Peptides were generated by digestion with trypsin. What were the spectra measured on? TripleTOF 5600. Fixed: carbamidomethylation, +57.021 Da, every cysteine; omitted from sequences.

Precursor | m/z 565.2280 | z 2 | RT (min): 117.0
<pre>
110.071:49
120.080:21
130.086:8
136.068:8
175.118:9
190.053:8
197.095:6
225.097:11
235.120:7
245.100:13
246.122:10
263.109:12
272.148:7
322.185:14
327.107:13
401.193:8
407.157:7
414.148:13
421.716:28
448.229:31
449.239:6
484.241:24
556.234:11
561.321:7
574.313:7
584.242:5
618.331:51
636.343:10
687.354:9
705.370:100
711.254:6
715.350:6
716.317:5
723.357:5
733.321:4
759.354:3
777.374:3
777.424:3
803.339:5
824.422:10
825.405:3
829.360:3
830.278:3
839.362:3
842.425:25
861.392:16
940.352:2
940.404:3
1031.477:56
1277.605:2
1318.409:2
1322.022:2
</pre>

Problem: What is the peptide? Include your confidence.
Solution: [+42.0106]-M[+15.9949]HSGLGS[+79.9663]FR (0.99)

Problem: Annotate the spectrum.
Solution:
- 175.118: y1 +R
- 322.185: y2 +F
- 716.317: y6
- 803.339: y7 +S
- 940.404: y8 +H
- 190.053: b1 +[+42.0106]-M[+15.9949]
- 327.107: b2 +H
- 414.148: b3 +S
- 584.242: b5 +GL
- 448.229: y4-H3PO4
- 561.321: y5-H3PO4
- 618.331: y6-H3PO4
- 705.370: y7-H3PO4
- 842.425: y8-H3PO4
- 421.716: y8-H3PO4 2+
- 556.234: parent-H2O 2+
- 225.097: int HS
- 110.071: Imm-H
- 120.080: Imm-F

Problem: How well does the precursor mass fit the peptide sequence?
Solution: The theoretical value, m/z 565.2284, yields a relative error of -0.8 ppm.

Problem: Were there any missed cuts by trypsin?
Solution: The peptide contains none.

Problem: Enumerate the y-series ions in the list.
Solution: y1, y2, y6, y7 and y8.

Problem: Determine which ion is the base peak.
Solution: The peak at m/z 705.370 comes from y7-H3PO4, that is, the last 7 residues (SGLGSFR), charge 1+ after loss of phosphoric acid.